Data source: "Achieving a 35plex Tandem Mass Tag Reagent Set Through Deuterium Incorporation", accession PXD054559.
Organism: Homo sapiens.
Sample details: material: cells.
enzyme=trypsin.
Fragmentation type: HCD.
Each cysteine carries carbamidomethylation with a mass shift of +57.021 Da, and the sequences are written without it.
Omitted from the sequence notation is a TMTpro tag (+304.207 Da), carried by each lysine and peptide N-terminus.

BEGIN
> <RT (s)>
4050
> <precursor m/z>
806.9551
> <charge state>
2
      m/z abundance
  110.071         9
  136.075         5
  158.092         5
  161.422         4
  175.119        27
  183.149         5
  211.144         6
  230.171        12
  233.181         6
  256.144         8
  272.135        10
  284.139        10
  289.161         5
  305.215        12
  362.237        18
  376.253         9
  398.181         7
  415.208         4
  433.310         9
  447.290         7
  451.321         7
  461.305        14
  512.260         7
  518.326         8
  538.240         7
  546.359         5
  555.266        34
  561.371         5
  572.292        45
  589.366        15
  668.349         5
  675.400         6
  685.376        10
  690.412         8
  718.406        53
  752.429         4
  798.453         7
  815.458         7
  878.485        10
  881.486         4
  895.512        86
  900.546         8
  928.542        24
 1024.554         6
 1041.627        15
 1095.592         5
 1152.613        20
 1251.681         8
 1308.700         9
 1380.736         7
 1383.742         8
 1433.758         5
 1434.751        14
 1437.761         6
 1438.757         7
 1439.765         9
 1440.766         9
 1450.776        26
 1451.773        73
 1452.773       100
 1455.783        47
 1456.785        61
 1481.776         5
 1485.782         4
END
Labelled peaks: y1-NH3 = 158.092; y1 = 175.119; internal PL-CO = 183.149; internal PL = 211.144; internal PW-CO = 256.144; y2-NH3 = 272.135; internal PW = 284.139; y2 = 289.161; cleaved tag = 305.215; b1 = 362.237; internal PWN = 398.181; a2 = 433.310; b2 = 461.305; b3 = 518.326; y4-NH3 = 555.266; a4 = 561.371; y4 = 572.292; b4 = 589.366; y5-NH3 = 668.349; y5 = 685.376; a5 = 690.412; b5 = 718.406; y6 = 798.453; b6 = 815.458; y7-NH3 = 878.485; y7 = 895.512; a7 = 900.546; b7 = 928.542; y8 = 1024.554; b8 = 1041.627; y9 = 1095.592; y10 = 1152.613; y11 = 1251.681
Match: GVGAEPLLPWNR (good)
Mods: only the fixed ones
Precursor mass error: -6.3 ppm
Neutral mass: 1611.896 Da